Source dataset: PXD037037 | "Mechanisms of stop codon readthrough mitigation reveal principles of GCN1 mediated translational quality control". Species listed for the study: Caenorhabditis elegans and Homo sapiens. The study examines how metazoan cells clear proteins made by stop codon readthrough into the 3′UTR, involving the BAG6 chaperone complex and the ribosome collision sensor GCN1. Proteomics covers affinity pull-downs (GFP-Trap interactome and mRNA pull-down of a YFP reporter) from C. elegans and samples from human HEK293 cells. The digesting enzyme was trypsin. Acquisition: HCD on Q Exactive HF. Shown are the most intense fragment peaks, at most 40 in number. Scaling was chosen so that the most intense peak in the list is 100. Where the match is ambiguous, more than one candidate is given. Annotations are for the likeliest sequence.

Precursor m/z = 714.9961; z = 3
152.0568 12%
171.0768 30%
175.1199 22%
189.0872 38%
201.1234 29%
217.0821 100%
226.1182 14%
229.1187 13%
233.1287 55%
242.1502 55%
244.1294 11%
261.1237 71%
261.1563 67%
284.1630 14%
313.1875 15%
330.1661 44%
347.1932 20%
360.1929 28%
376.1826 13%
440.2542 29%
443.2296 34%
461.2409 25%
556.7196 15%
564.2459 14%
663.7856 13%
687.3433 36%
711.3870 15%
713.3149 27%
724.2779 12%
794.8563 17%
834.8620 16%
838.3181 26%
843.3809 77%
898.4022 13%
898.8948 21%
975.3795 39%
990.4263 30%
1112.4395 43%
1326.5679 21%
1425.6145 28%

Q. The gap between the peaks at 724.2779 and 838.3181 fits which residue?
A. It works out to 114.0402, which fits asparagine (N) (residue mass 114.0429).

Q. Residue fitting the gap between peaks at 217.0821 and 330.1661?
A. The spacing comes out at 113.0840. That corresponds to leucine or isoleucine (L/I), residue mass 113.0841.

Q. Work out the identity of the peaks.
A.
y2 261.1563
y3 376.1826
y5 564.2459
y6 724.2779
y7 838.3181
y8 975.3795
y9 1112.4395
y9++ 556.7196
y11 1326.5679
y11++ 663.7856
y12++ 713.3149
y13++ 794.8563
y14++ 843.3809
b2 217.0821
b3 330.1661
y2-NH3 244.1294
y14-NH3++ 834.8620
y15-H2O++ 898.4022
y15-NH3++ 898.8948
b17-NH3++ 990.4263
a2 189.0872
int VT 201.1234
int QP 226.1182
int DI 229.1187
int PY-CO 233.1287
int IQ 242.1502
int PY 261.1237
int PYV 360.1929
int PYVT 461.2409
int PYVTIH 711.3870

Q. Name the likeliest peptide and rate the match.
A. TDIQPYVTIHHNC[+57.0215]GMDNK
Reliability: confident, 99%

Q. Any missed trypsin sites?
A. No missed cleavages.

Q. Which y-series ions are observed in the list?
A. y2, y3, y5, y6, y7, y8, y9, y11, y12, y13 and y14.

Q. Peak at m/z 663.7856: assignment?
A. At m/z 663.7856 the ion is y11++, which denotes the last 11 residues (TIHHNCGMDNK), charge 2+.

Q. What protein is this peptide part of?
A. Transthyretin-like family protein (ttr-48, Q23378, Caenorhabditis elegans), residues 94 to 111.